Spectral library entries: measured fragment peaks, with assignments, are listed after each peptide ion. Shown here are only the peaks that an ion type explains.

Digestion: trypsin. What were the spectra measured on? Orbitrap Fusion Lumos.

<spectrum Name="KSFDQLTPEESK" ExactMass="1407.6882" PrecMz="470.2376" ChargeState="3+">
<peaks>
  <Peak x="719.371" ab="12" ann="b6"/>
  <Peak x="690.333" ab="15" ann="y6"/>
  <Peak x="606.291" ab="25" ann="b5"/>
  <Peak x="589.281" ab="74" ann="y5"/>
  <Peak x="571.270" ab="10" ann="y5-H2O"/>
  <Peak x="492.230" ab="9" ann="y4"/>
  <Peak x="478.230" ab="10" ann="b4"/>
  <Peak x="363.191" ab="11" ann="y3"/>
  <Peak x="356.146" ab="12" ann="int. PEE"/>
  <Peak x="345.178" ab="12" ann="y3-H2O"/>
  <Peak x="295.145" ab="20" ann="y5++"/>
  <Peak x="234.145" ab="13" ann="y2"/>
  <Peak x="199.107" ab="10" ann="b2-NH3"/>
  <Peak x="147.113" ab="41" ann="y1"/>
  <Peak x="130.086" ab="20" ann="y1-NH3"/>
  <Peak x="129.102" ab="100" ann="y1-H2O"/>
</peaks>
</spectrum>
Estimated confidence: 99%